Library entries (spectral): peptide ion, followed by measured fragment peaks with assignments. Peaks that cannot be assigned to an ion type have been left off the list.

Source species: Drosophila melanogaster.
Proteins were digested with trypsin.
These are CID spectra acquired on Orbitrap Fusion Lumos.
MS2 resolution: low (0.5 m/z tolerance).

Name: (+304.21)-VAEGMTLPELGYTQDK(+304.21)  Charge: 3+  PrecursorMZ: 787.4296
447.4:6 (a2) / 451.4:28 (y1) / 452.4:6 (y1 isotope) / 480.0:5 (y5²⁺) / 566.4:47 (y2) / 567.4:10 (y2 isotope) /
617.1:9 (b9²⁺) / 643.4:6 (b4-H2O) / 661.4:9 (b4) / 669.1:15 (y9-H2O²⁺) / 673.6:34 (b10²⁺) / 677.8:31 (y9²⁺) /
694.5:30 (y3) / 695.5:15 (y3 isotope) / 702.1:43 (b11²⁺) / 734.6:5 (y10²⁺) / 776.2:11 (y11-H2O²⁺) / 792.4:8 (b5) /
795.5:33 (y4) / 796.5:13 (y4 isotope) / 834.2:32 (b13²⁺) / 875.5:9 (b6-H2O) / 893.6:10 (b6) / 955.7:7 (b15²⁺) /
958.6:14 (y5) / 959.5:7 (y5 isotope) / 988.6:10 (b7-H2O) / 989.6:5 (b7-H2O isotope) / 997.5:7 (y6-H2O) / 1006.6:100 (b7) /
1007.6:64 (b7 isotope) / 1015.6:27 (y6) / 1016.6:16 (y6 isotope) / 1232.6:9 (b9) / 1233.7:6 (b9 isotope) / 1345.8:7 (b10) /
1346.7:6 (b10 isotope) / 1354.7:12 (y9) / 1355.7:11 (y9 isotope) / 1402.7:5 (b11) / 1403.8:5 (b11 isotope)
Assignment confidence: very high